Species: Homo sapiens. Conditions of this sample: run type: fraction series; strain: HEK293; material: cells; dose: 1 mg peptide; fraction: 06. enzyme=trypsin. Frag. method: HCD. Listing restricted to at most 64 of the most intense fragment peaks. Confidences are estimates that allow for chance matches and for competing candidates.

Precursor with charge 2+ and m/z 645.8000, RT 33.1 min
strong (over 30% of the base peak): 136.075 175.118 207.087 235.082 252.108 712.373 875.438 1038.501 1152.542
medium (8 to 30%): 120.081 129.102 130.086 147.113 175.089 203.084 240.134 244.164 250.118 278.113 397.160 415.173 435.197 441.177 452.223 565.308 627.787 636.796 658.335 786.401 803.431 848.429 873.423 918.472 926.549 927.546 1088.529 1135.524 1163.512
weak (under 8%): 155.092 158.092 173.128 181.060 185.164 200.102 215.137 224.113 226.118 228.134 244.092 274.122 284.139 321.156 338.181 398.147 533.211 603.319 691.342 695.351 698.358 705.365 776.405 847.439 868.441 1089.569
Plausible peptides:
#1 HNYYFINYR as its M+1 isotope - very likely, 90%
Mods: none
Share of listed intensity explained: 66%
Species: Homo sapiens
Measured neutral mass: 1289.585 Da (M+1 peak)
Stretches of unproven order: none
Peak identities: 120.081 imm. F, 136.075 imm. Y, 158.092 y1-NH3, 175.118 y1, 224.113 a2, 228.134 int IN, 235.082 b2-NH3, 250.118 int NY-CO, 252.108 b2, 278.113 int NY, 321.156 y2-NH3, 338.181 y2, 397.160 b3-H2O, 398.147 b3-NH3, 415.173 b3, 435.197 y3-NH3, 441.177 int NYY, 452.223 y3, 565.308 y4, 636.796 precursor-NH3 2+, 695.351 y5-NH3, 712.373 y5, 875.438 y6, 1038.501 y7, 1135.524 y8-NH3, 1152.542 y8